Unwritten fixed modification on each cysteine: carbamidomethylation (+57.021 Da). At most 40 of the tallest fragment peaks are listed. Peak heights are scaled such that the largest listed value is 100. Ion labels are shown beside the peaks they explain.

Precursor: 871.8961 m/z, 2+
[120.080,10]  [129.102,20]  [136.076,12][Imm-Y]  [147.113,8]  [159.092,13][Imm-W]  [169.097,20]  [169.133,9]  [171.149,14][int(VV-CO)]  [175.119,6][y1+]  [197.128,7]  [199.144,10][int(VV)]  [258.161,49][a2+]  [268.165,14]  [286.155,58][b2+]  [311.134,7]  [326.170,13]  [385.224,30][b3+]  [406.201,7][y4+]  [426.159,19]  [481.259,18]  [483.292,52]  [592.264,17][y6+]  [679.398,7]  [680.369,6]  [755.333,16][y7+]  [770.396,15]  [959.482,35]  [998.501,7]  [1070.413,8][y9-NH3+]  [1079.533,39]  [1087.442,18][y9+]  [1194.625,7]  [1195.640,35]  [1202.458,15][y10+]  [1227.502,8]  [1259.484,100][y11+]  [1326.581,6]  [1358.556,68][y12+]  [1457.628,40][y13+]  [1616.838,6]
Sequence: WVVVGDW[+31.9898]NYGEGSSR
Confidence in the match: 0.90
Modified residues: dioxidation on W7
Elemental formula: C77H107N21O26
Theoretical neutral mass: 1741.7696 Da
Precursor mass error: +4.6 ppm
Cleavages seen: 9 of 14
Protein: Aconitate hydratase, mitochondrial (SMACR_03518, A0A8S9A201)
Organism: Sordaria macrospora
Observed mass: 1741.778 Da
Residues the ladder does not order: W1-V2, W7-N8, G10-E11, G12-S14

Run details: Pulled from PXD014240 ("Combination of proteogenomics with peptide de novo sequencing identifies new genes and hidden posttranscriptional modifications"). The sample originates from Sordaria macrospora. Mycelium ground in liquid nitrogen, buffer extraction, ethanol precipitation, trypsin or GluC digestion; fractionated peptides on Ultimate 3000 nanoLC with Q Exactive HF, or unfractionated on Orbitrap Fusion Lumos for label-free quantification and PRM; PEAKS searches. Sample details: strain: R19027 (wild type); genotype: wild type; genome: PRJNA391581; material: mycelium; time: 7 days; medium: BMM liquid medium; method: trypsin digestion, pH 8. Digestion protease: trypsin.